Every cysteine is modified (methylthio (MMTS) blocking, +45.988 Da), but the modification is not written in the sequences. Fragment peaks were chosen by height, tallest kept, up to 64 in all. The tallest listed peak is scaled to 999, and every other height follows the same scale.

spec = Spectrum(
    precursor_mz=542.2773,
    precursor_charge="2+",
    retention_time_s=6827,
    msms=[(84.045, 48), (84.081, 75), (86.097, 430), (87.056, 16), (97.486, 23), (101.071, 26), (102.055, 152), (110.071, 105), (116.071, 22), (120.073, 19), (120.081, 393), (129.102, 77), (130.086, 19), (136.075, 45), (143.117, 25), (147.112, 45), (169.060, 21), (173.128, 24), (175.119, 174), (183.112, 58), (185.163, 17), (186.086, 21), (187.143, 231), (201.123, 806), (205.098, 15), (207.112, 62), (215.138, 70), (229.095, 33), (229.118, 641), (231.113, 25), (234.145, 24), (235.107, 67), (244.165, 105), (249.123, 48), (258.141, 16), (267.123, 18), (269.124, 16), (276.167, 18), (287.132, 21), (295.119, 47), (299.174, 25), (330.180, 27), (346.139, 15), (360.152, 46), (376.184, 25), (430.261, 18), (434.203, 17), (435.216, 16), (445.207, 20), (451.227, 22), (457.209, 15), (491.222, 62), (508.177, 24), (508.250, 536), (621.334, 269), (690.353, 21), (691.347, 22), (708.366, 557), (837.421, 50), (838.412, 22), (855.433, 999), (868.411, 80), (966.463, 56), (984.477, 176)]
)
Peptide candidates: {"VEFSIGFER": "99%"}
PTMs: none; Calculated monoisotopic mass: 1082.5397 Da; Precursor mass error: +0.4 ppm; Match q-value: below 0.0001; Neutral mass: 1082.540 Da; Stretches of unproven order: F7-E8
Peak identities:
84.05  imm(E-H2O)
86.10  imm(L/I)
102.06  imm(E)
120.08  imm(F)
175.12  y1
201.12  a2
205.10  int(GF)
207.11  int(FS-CO)
229.12  b2
235.11  int(FS)
287.13  y2-NH3
376.18  b3
434.20  y3-NH3
445.21  b4-H2O
451.23  y3
491.22  y4-NH3
508.25  y4
621.33  y5
690.35  y6-H2O
708.37  y6
837.42  y7-H2O
838.41  y7-NH3
855.43  y7
966.46  y8-H2O
984.48  y8

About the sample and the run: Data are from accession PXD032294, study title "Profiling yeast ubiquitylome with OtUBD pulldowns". Sample source (organism): Saccharomyces cerevisiae. The sample: material: whole cell lysate, affinity pulldown eluate; medium: YPD; time: mid-exponential phase. For digestion, trypsin was used. Acquisition was done on Q Exactive.